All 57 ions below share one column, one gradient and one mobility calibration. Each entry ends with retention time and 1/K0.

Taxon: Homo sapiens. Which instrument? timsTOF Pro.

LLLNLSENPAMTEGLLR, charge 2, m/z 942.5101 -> 1/K0 1.154, RT 89.2 min
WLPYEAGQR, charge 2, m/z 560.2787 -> 1/K0 0.857, RT 44.9 min
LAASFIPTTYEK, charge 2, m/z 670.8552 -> 1/K0 0.951, RT 59.0 min
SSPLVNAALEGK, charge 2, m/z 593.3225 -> 1/K0 0.921, RT 45.5 min
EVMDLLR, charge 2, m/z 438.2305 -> 1/K0 0.797, RT 55.0 min
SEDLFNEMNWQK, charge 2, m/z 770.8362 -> 1/K0 1.007, RT 67.8 min
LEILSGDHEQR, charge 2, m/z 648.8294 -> 1/K0 0.971, RT 32.3 min
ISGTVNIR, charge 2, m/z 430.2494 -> 1/K0 0.790, RT 28.6 min
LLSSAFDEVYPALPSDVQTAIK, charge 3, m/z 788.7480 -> 1/K0 0.957, RT 90.2 min
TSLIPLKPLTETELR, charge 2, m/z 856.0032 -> 1/K0 1.123, RT 69.1 min
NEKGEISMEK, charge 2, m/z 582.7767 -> 1/K0 0.897, RT 15.5 min
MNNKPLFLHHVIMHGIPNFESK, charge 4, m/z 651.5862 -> 1/K0 0.902, RT 56.4 min
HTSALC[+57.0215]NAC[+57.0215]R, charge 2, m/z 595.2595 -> 1/K0 0.879, RT 5.2 min
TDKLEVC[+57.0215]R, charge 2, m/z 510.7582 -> 1/K0 0.855, RT 18.4 min
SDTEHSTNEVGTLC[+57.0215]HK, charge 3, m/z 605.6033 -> 1/K0 0.870, RT 21.0 min
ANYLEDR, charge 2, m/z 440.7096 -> 1/K0 0.790, RT 24.7 min
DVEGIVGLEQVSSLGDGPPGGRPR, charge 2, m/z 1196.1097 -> 1/K0 1.342, RT 73.0 min
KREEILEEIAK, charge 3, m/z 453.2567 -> 1/K0 0.799, RT 35.4 min
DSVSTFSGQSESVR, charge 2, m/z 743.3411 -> 1/K0 0.990, RT 36.9 min
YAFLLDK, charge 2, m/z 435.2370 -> 1/K0 0.780, RT 54.7 min
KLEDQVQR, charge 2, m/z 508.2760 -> 1/K0 0.840, RT 14.8 min
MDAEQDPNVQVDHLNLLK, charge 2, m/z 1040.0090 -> 1/K0 1.205, RT 60.5 min
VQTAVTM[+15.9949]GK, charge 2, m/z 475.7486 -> 1/K0 0.810, RT 14.8 min
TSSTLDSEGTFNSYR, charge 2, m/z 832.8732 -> 1/K0 1.045, RT 42.8 min
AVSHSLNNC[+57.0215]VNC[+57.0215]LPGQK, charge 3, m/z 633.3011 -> 1/K0 0.847, RT 34.8 min
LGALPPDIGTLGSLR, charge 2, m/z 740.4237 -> 1/K0 1.050, RT 77.2 min
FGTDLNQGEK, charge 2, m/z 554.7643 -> 1/K0 0.862, RT 29.3 min
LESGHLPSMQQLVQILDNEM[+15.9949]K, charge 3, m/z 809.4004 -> 1/K0 0.962, RT 90.5 min
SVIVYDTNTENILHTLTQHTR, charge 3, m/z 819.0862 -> 1/K0 1.001, RT 71.5 min
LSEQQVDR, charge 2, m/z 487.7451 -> 1/K0 0.824, RT 18.8 min
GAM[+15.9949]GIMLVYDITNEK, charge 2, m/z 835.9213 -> 1/K0 1.074, RT 76.7 min
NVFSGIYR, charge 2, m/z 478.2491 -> 1/K0 0.802, RT 48.4 min
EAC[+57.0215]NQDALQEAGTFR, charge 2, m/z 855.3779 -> 1/K0 1.055, RT 44.7 min
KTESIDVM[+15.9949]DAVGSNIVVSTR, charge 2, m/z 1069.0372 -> 1/K0 1.247, RT 55.9 min
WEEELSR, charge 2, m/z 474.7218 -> 1/K0 0.835, RT 33.3 min
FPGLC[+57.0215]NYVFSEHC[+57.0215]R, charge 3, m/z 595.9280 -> 1/K0 0.853, RT 61.8 min
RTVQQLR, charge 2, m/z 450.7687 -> 1/K0 0.811, RT 2.5 min
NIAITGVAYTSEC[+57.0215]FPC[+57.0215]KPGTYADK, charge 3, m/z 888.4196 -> 1/K0 1.078, RT 62.6 min
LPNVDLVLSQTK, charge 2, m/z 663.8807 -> 1/K0 0.978, RT 66.5 min
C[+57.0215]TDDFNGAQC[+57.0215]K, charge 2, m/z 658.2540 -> 1/K0 0.932, RT 20.9 min
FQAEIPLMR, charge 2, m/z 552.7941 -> 1/K0 0.880, RT 64.0 min
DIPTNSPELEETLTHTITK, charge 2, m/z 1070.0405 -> 1/K0 1.221, RT 69.4 min
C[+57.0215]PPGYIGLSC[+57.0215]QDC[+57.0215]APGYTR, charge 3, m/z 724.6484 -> 1/K0 0.983, RT 53.4 min
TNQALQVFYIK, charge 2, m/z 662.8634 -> 1/K0 0.971, RT 64.4 min
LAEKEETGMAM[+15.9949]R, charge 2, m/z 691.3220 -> 1/K0 0.987, RT 20.4 min
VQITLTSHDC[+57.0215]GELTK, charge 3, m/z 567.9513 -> 1/K0 0.830, RT 42.8 min
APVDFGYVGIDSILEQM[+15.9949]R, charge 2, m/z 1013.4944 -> 1/K0 1.171, RT 90.4 min
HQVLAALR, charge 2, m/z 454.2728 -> 1/K0 0.838, RT 26.4 min
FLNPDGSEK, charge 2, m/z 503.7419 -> 1/K0 0.814, RT 28.2 min
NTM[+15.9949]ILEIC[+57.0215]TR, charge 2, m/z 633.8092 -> 1/K0 0.928, RT 47.9 min
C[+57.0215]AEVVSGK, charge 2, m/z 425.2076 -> 1/K0 0.795, RT 7.3 min
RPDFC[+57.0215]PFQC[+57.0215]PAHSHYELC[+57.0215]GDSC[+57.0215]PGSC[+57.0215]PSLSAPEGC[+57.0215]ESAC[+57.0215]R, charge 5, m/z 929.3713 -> 1/K0 1.074, RT 56.4 min
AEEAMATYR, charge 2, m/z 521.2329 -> 1/K0 0.861, RT 24.9 min
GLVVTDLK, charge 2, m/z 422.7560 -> 1/K0 0.796, RT 44.4 min
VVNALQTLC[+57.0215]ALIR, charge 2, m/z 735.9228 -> 1/K0 1.000, RT 95.2 min
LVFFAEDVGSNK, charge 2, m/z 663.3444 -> 1/K0 0.956, RT 63.5 min
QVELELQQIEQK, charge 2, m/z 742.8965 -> 1/K0 1.010, RT 55.9 min